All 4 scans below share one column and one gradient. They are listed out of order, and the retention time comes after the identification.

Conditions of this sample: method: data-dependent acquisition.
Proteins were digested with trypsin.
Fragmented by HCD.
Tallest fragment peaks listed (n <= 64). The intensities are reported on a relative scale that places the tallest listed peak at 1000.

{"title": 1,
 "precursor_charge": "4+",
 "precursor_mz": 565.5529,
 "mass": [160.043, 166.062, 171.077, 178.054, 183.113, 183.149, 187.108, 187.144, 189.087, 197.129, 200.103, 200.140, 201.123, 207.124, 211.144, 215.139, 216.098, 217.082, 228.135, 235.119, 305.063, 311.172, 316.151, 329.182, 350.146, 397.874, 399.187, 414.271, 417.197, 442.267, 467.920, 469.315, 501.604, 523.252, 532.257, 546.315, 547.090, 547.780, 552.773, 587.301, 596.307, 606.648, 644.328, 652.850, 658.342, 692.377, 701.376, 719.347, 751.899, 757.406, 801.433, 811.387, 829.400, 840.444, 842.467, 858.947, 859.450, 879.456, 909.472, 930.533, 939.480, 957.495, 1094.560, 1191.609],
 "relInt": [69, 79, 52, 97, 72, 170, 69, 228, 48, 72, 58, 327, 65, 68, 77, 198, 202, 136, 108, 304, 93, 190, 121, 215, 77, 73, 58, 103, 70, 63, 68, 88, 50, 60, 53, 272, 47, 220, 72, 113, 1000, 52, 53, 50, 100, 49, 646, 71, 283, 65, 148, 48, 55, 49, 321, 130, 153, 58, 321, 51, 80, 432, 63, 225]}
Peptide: ITNITDVTPIPHN(+0.98)GC(+57.02)RPPKK, very high
Explained peaks:
mz,ion
469.315,y4
842.467,y7
957.495,y8
1094.560,y9
547.780,y9(2+)
1191.609,y10
596.307,y10(2+)
397.874,y10(3+)
652.850,y11(2+)
701.376,y12(2+)
467.920,y12(3+)
751.899,y13(2+)
501.604,y13(3+)
801.433,y14(2+)
858.947,y15(2+)
909.472,y16(2+)
606.648,y16(3+)
215.139,b2
329.182,b3
442.267,b4
658.342,b6
757.406,b7
197.129,b2-18
311.172,b3-18
840.444,b8-18
187.144,a2
414.271,a4
183.113,internal-VT-18
183.149,internal-PI-28
189.087,internal-TD-28
200.140,internal-NI-28
201.123,internal-VT
207.124,internal-PH-28
211.144,internal-PI
216.098,internal-TN
217.082,internal-TD
228.135,internal-NI
235.119,internal-PH
316.151,internal-TDV
350.146,internal-PHN(+0.98)
417.197,internal-TDVT
859.450,y15(2+) iso1
RT: 23.4 min

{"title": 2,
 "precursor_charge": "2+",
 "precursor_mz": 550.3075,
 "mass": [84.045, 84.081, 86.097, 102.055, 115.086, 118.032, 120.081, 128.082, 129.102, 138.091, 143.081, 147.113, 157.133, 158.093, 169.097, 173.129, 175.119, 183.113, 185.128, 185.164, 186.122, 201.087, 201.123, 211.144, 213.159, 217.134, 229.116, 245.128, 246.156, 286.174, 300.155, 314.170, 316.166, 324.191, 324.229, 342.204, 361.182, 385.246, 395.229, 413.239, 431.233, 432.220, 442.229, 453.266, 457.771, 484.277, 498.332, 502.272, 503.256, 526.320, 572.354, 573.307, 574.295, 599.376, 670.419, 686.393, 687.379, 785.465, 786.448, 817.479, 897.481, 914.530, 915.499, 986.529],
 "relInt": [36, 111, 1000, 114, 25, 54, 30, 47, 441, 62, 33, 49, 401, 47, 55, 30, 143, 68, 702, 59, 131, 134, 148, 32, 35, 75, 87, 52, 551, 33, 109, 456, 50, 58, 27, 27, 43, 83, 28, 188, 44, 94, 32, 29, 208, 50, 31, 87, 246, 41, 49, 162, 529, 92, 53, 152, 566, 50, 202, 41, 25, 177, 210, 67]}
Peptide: LAEVLAAAN(+0.98)AR, very high
Explained peaks:
mz,ion
175.119,y1
246.156,y2
361.182,y3
432.220,y4
503.256,y5
574.295,y6
687.379,y7
786.448,y8
986.529,y10
185.128,b2
314.170,b3
413.239,b4
526.320,b5
158.093,y1-17
897.481,y9-18
395.229,b4-18
157.133,a2
286.174,a3
385.246,a4
498.332,a5
115.086,internal-AA-28
143.081,internal-AA
185.164,internal-VL-28
201.087,internal-AE
213.159,internal-VL
300.155,internal-AEV
324.191,internal-EVL-18
342.204,internal-EVL
84.045,imm E-18
86.097,imm L/I
102.055,imm E
RT: 26.3 min

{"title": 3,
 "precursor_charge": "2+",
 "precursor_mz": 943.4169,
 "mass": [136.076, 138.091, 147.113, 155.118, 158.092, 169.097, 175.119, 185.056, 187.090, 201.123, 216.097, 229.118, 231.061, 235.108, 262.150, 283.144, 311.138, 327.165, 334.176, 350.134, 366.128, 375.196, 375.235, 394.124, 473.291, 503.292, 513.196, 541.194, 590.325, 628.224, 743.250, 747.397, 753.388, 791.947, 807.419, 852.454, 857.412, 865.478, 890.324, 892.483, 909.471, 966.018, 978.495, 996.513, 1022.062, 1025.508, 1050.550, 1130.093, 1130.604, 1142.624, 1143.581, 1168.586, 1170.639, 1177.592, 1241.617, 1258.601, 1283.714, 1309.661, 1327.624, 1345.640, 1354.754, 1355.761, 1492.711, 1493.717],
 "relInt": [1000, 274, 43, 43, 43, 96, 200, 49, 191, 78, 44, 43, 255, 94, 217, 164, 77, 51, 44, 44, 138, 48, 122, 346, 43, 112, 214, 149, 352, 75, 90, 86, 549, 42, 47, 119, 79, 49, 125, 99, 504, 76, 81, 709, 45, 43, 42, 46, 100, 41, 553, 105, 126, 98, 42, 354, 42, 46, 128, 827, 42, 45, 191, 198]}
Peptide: N(+0.98)DYFSDFSGVYSQISR, very high
Explained peaks:
mz,ion
175.119,y1
262.150,y2
375.235,y3
503.292,y4
590.325,y5
753.388,y6
852.454,y7
909.471,y8
996.513,y9
1143.581,y10
1258.601,y11
1345.640,y12
1492.711,y13
231.061,b2
394.124,b3
541.194,b4
628.224,b5
743.250,b6
890.324,b7
158.092,y1-17
978.495,y9-18
1327.624,y12-18
366.128,a3
513.196,a4
201.123,internal-IS
216.097,internal-SQ
235.108,internal-FS
283.144,internal-YF-28
311.138,internal-YF
350.134,internal-FSD
136.076,imm Y
1493.717,y13 iso1
RT: 54.7 min

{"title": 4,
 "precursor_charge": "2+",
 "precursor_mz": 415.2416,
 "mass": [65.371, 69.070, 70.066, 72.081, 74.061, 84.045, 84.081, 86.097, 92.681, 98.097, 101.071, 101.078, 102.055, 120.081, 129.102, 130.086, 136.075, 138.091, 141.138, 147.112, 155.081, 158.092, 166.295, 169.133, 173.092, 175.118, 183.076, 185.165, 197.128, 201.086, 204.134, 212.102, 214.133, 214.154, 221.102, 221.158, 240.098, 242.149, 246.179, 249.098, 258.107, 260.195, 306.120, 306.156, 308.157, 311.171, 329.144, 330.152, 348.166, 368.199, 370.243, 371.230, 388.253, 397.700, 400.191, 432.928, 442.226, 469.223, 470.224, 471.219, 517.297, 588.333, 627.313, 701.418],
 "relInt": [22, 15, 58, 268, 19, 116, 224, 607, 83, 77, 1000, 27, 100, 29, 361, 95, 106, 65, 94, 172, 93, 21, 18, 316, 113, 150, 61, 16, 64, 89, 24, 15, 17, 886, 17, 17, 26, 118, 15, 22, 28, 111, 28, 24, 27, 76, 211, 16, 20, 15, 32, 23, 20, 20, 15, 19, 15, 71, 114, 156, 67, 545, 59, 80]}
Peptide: (+57.02)-AIAEQLK, high
Explained peaks:
mz,ion
147.112,y1
260.195,y2
388.253,y3
517.297,y4
588.333,y5
701.418,y6
242.149,b2
442.226,b4
129.102,y1-18
130.086,y1-17
370.243,y3-18
371.230,y3-17
101.071,a1
214.154,a2
173.092,internal-AE-28
183.076,internal-AE-18
201.086,internal-AE
240.098,internal-EQ-18
258.107,internal-EQ
329.144,internal-AEQ
84.045,imm E-18
84.081,imm K-17
86.097,imm L/I
102.055,imm E
RT: 17.1 min